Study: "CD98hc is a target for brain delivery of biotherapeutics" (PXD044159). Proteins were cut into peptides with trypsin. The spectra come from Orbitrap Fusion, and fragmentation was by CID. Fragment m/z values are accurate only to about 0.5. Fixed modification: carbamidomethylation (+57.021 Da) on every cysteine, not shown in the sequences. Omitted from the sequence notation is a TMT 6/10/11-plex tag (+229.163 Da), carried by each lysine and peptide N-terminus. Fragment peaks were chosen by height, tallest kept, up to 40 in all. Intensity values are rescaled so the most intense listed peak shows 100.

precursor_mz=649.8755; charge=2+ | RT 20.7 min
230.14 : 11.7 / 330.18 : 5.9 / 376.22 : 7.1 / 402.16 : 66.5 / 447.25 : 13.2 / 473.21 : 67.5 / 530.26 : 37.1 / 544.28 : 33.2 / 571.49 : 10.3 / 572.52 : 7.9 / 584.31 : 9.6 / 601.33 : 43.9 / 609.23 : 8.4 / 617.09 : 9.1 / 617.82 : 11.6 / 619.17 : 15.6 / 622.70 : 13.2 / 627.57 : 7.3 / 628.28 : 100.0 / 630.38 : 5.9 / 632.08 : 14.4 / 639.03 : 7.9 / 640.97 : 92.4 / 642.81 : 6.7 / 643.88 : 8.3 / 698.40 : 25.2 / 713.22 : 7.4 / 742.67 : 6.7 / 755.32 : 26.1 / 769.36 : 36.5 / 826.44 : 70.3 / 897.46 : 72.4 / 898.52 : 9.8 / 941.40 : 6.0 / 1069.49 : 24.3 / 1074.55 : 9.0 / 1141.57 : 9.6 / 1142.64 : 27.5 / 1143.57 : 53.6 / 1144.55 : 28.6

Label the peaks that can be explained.
376.22	y1 +K
473.21	y2 +P
601.33	y3 +Q
755.32	y5 +PG
941.40	y7 +EG
544.28	b3 +QEG
698.40	b5 +PG
826.44	b6 +Q
584.31	y3-NH3
330.18	a1
640.97	parent-H2O²⁺

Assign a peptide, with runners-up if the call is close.
QEGPGQPK 99%

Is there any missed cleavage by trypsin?
Missed sites: 0.

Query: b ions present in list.
b3, b5 and b6.

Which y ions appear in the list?
y1, y2, y3, y5 and y7.